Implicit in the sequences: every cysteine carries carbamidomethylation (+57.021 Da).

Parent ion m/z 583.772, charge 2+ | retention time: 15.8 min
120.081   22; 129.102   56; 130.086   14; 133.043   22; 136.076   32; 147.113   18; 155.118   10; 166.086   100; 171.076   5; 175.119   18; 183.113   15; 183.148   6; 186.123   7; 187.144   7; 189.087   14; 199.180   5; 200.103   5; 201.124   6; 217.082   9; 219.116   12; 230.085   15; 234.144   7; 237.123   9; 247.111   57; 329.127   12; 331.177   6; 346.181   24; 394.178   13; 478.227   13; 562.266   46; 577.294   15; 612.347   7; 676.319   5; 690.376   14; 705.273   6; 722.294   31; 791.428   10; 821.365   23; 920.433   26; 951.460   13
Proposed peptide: VM(ox)VVCPACSK (prob. 0.99)
Mods: oxidation on M2 | Calculated mass: 1165.5294 Da | Share of listed intensity explained: 52% | Observed mass: 1165.529 Da | Stretches of unproven order: V1-M2, P6-A7
Labelled peaks: y1 +K 147.113, y2 +S 234.144, y3 +C 394.178, y5 +PA 562.266, y6 +C 722.294, y7 +V 821.365, y8 +V 920.433, b2 +VM(ox) 247.111, b3 +V 346.181, y1-18 129.102, y1-17 130.086, y6-17 705.273, b2-64 183.113, a2 219.116, int(CPA) 329.127, imm C(cam) 133.043

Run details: Digestion was done with trypsin. Fragmentation by HCD; spectra measured on Q Exactive HF.